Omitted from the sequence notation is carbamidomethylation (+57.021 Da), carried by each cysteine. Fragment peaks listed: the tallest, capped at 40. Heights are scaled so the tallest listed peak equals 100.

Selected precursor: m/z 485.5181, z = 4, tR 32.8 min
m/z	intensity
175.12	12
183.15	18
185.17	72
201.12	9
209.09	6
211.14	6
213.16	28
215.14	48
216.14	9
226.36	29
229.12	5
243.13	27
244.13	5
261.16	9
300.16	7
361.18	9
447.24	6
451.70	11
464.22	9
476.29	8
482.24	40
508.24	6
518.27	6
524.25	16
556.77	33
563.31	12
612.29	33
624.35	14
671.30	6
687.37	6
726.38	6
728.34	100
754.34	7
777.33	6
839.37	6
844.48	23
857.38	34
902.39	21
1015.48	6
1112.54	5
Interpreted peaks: 844.48 (y8), 624.35 (y12²⁺), 482.24 (b5), 244.13 (y2-H2O), 464.22 (b5-H2O)
Proposed sequence: HSISGPISTSKPLTALSDK
Match confidence: 60%
Precursor neutral mass: 1938.043 Da

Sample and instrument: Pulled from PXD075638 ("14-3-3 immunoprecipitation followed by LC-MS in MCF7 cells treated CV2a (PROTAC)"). The sample originates from Homo sapiens. Pan-14-3-3 antibody immunoprecipitation from 1 mg lysate on protein A/G magnetic beads, on-bead trypsin digestion, C18 desalting; nanoLC C18 50 cm, 68 min gradient, Orbitrap Exploris 480, DDA HCD positive mode. Conditions of this sample: strain: MCF7; material: cells; extract: pan-14-3-3 immunoprecipitation. The enzyme used for digestion was trypsin. Acquisition: HCD on Orbitrap Exploris 480.